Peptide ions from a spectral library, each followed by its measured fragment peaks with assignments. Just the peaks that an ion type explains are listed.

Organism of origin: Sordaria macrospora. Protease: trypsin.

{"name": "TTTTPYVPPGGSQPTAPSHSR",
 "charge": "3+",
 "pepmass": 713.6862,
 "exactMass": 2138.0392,
 "peakList": [[175.106, 3, "a2"], [185.092, 7, "b2-H2O"], [203.103, 5, "b2"], [233.128, 4, "internal PY-CO"], [261.124, 10, "internal PY"], [262.152, 1, "y2"], [286.140, 4, "b3-H2O"], [360.192, 6, "internal PYV"], [362.172, 2, "internal TPY"], [387.187, 7, "b4-H2O"], [426.719, 2, "y8^2"], [461.240, 2, "internal TPYV"], [524.245, 5, "internal PPGGSQ"], [583.294, 9, "y5"], [654.330, 3, "y6"], [679.333, 2, "y14-H2O^2"], [746.366, 2, "b7-H2O"], [755.380, 3, "y7"], [834.415, 2, "y8-H2O"], [852.432, 24, "y8"], [980.483, 2, "y9"], [1124.527, 1, "y11"], [1181.570, 4, "y12"], [1278.627, 14, "y13"], [1358.656, 11, "y14-NH3"], [1375.681, 100, "y14"]]}
Reliability: almost certain, 99%